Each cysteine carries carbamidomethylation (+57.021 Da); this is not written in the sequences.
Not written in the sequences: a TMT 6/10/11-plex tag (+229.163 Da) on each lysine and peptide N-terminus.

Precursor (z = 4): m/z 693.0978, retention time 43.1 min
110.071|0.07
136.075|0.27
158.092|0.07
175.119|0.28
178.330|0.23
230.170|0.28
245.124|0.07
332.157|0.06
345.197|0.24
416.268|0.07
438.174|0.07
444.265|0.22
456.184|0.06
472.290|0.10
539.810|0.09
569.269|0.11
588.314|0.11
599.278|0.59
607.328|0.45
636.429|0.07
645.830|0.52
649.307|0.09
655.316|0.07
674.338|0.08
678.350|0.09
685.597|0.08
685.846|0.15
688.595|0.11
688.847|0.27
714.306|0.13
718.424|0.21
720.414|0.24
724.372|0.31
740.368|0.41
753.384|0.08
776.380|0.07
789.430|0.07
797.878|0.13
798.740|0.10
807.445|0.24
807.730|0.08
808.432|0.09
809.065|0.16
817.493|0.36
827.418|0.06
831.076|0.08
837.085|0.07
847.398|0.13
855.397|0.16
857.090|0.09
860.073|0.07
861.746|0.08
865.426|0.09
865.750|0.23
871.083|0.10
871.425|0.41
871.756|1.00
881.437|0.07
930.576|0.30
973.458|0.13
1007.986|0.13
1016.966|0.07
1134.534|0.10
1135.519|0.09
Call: DVYLSPRDDGYSTKDSYSSR
Posterior probability: 0.99
Modified residues: only the fixed ones | Formula: C114[13C]8H187N29[15N]2O42 | Monoisotopic mass: 2768.3659 Da | Error: -1.4 ppm | Intensity explained: 55% | Backbone bonds with an ion: 14 of 19 | Order not fixed by the main ion series: P6-R7, Y11-K14
Peak identities:
599.278 y5+
645.830 b9++
607.328 b3+
740.368 y11++
724.372 b15+++
230.170 cleaved tag
175.119 y1+
688.847 precursor-NH3++++
136.075 imm. Y
345.197 b1+
807.445 b5+
720.414 b4+
865.750 b19+++
444.265 b2+
855.397 y13++
809.065 y19+++
973.458 y15-NH3++
797.878 y12++
714.306 y6+
588.314 b8++
688.595 precursor-H2O++++
753.384 b16+++
674.338 b10++
807.730 b17+++
1016.966 y16-NH3++
789.430 b5-H2O+
158.092 y1-NH3+
416.268 a2+
245.124 y2-NH3+
332.157 y3-NH3+

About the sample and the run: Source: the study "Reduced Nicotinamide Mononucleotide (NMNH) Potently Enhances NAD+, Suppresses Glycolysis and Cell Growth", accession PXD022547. The sample is from Homo sapiens. Sample details: material: cultured cells. Protease: trypsin. Measured on Orbitrap Fusion Lumos (HCD).